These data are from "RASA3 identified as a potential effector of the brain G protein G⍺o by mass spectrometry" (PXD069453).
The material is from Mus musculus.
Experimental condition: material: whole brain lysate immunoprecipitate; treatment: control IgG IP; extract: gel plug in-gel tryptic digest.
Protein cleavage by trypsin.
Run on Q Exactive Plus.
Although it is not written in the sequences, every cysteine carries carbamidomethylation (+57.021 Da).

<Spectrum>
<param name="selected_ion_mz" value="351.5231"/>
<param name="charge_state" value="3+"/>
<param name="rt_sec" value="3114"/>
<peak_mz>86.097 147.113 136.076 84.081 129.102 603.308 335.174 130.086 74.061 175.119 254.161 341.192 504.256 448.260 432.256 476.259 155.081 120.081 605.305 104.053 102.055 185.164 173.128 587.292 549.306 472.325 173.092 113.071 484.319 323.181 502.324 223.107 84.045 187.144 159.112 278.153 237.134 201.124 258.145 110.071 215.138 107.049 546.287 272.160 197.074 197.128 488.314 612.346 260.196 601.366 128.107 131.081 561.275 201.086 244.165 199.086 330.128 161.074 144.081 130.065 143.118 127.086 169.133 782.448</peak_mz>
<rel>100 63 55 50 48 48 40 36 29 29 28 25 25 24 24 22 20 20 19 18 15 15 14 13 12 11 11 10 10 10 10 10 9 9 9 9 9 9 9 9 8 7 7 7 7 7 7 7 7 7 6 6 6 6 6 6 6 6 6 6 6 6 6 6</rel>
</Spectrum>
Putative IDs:
1) RPSYTLGMK (high, 99%)
Modifications: none; Formula: C46H77N13O13S; Precursor error: -0.9 ppm; Share of listed intensity explained: 61%; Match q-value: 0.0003; From protein: Signal-induced proliferation-associated 1-like protein 1 (Sipa1l1, Q8C0T5); Protein positions: 1609-1617
Peak labels: y1++ (74.061); immonium K-NH3 (84.081); immonium L/I (86.097); immonium M (104.053); y1-H2O+ (129.102); y1-NH3+ (130.086); immonium Y (136.076); y1+ (147.113); int(TL-CO) (187.144); int(TL-H2O) (197.128); int(TL) (215.138); b2-NH3+ (237.134); b2+ (254.161); int(TLG) (272.160); y2+ (278.153); b3-H2O+ (323.181); y3+ (335.174); b3+ (341.192); y4+ (448.260); a4+ (476.259); b4+ (504.256); y5+ (549.306); b5-H2O+ (587.292); b5+ (605.305)